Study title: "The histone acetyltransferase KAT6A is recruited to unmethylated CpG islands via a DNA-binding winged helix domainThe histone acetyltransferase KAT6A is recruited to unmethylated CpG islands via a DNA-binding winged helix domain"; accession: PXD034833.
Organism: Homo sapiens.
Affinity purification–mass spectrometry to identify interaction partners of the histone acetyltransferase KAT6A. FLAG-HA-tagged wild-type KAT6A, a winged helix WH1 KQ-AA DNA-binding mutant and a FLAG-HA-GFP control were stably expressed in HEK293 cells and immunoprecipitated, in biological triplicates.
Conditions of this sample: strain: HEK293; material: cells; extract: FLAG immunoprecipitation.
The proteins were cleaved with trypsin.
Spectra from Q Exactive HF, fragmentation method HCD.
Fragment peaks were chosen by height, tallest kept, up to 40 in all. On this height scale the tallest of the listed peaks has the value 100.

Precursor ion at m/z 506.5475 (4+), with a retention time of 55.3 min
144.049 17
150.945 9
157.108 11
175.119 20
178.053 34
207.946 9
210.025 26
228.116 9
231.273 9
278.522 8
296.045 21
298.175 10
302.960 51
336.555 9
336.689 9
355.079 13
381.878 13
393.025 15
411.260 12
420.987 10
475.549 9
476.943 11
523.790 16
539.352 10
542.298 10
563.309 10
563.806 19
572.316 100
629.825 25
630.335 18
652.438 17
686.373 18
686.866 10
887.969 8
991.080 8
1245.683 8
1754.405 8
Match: KLPSLLLDPTEETVRRR, 90%
Calculated mass: 2022.1586 Da | Backbone bonds with an ion: 6 of 16 | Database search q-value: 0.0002 | Taxon: Homo sapiens | Order taken from the database: K1-L5, T10-R16
Peak labels: 572.316 (y9^2); 629.825 (y10^2); 175.119 (y1); 563.806 (y9-NH3^2); 686.373 (y11^2); 652.438 (b6); 523.790 (y8^2); 381.878 (y9^3); 411.260 (LPSL internal); 157.108 (y1-H2O); 563.309 (y9-H2O^2); 539.352 (b5); 298.175 (LPS internal)